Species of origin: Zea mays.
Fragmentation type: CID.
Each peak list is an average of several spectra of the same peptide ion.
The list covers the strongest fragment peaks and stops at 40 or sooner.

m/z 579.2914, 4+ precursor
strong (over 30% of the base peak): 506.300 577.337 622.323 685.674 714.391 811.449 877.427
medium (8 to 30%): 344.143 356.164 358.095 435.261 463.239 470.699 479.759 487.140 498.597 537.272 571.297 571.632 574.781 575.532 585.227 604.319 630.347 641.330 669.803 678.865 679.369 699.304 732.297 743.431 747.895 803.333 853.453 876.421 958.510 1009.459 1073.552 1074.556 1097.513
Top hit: QMDEVFAHLAVDFPHAAFLR
Assignment confidence: 0.99
Elemental formula: C107H156N28O28S
Monoisotopic mass: 2313.1365 Da
Matched intensity: 69%
Order taken from the database: Q1-M2, D3-E4, F6-A7, A10-V11, F18-R20
Ions assigned: 344.14: internal DEV; 356.16: internal FAH; 435.26: y3; 470.70: b8-H2O 2+; 479.76: y8 2+; 487.14: b4-NH3; 498.60: y13 3+; 506.30: y4; 537.27: y9 2+; 571.30: y15 3+; 571.63: y15 3+ isotope; 574.78: precursor-H2O 4+; 577.34: y5; 585.23: b5-H2O; 604.32: y16 3+; 622.32: y11 2+; 669.80: b12-H2O 2+; 678.87: y12 2+; 679.37: y12 2+ isotope; 685.67: y18 3+; 714.39: y6; 732.30: b6-H2O; 803.33: b7-H2O; 811.45: y7; 958.51: y8